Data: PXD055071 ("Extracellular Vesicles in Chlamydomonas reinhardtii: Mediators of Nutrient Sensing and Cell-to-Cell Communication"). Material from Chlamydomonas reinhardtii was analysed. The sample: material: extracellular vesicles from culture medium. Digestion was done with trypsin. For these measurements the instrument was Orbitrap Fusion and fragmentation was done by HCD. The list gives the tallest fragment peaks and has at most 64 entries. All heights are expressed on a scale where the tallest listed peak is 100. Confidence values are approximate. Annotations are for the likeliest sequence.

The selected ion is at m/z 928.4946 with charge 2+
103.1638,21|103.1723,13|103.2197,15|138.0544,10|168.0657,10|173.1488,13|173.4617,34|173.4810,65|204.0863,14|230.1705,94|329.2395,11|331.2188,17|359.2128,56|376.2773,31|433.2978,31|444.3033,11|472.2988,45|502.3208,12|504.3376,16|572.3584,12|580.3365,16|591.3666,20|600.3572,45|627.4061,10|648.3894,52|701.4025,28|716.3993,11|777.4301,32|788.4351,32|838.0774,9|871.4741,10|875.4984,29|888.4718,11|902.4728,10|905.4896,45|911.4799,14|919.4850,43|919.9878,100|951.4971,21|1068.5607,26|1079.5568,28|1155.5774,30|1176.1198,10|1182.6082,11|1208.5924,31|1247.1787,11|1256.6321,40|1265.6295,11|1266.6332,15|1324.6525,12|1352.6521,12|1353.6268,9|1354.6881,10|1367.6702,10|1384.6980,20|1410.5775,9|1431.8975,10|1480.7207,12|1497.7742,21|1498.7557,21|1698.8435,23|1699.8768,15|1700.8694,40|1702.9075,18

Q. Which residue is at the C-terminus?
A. Residue: lysine (K).

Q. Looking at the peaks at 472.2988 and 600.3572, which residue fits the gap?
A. The spacing of 128.0584 matches glutamine (Q), whose residue mass is 128.0586.

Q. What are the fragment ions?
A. {"y1": 376.2773, "y2": 433.2978, "y3": 504.3376, "y4": 591.3666, "y5": 648.3894, "y6": 777.4301, "y7": 905.4896, "y8": 1068.5607, "y9": 1155.5774, "y10": 1256.6321, "y11": 1384.6980, "y12": 1497.7742, "b1": 359.2128, "b2": 472.2988, "b3": 600.3572, "b4": 701.4025, "b5": 788.4351, "b6": 951.4971, "b7": 1079.5568, "b8": 1208.5924, "b9": 1265.6295, "b10": 1352.6521, "b12": 1480.7207, "y7-NH3": 888.4718, "y11-NH3": 1367.6702, "a1": 331.2188, "a2": 444.3033, "a3": 572.3584, "a10": 1324.6525, "prec-H2O++": 919.4850, "prec-NH3++": 919.9878, "whole tag": 230.1705, "b9 iso1": 1266.6332}

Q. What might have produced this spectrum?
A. (tmt)-ELQTSYQEGSAGK(tmt)
How sure: secure, 99%

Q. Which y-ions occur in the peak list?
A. y1, y2, y3, y4, y5, y6, y7, y8, y9, y10, y11 and y12.